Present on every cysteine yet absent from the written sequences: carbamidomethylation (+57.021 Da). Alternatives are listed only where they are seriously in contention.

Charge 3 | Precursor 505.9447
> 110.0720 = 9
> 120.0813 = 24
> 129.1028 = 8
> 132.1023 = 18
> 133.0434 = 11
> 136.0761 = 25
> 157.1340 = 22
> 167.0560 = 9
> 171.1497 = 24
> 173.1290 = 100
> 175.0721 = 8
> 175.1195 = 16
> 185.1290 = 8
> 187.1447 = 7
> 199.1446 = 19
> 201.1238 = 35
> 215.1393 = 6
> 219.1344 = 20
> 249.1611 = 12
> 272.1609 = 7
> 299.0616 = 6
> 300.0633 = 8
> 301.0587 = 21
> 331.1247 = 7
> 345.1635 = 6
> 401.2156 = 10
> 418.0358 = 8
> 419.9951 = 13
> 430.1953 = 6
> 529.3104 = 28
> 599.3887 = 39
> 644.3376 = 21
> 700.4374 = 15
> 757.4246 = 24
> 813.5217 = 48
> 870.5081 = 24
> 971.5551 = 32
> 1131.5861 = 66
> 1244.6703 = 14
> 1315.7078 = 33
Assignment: SLAICTLLDKPER, 99%
Modified residues: only the fixed ones
Elemental formula: C65H114N18O21S
Mass error: -0.3 ppm
Intensity explained: 57%
Backbone bonds with an ion: 10 of 12
Measured neutral mass: 1514.812 Da
What each peak is:
a2 173.1290
y9 1131.5861
b2 201.1238
y11 1315.7078
y8 971.5551
y4 529.3104
y6 757.4246
y7 870.5081
int(LA-CO) 157.1340
y5 644.3376
y1 175.1195
y10 1244.6703
imm(C(cam)) 133.0434
y3 401.2156
int(LA) 185.1290
b3 272.1609
int(TL-CO) 187.1447
int(TL) 215.1393

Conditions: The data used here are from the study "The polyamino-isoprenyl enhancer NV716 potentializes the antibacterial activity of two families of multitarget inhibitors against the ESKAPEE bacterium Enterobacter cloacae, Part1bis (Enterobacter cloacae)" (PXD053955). Organism of origin: Enterobacter cloacae. Recorded for this sample: strain: ATCC 23355; material: cell lysate; extract: streptavidin enrichment of click-labelled proteins. Proteolytic enzyme: trypsin. The instrument was Q Exactive Plus. Fragments with a clear isotope pattern were recalculated as singly charged ions.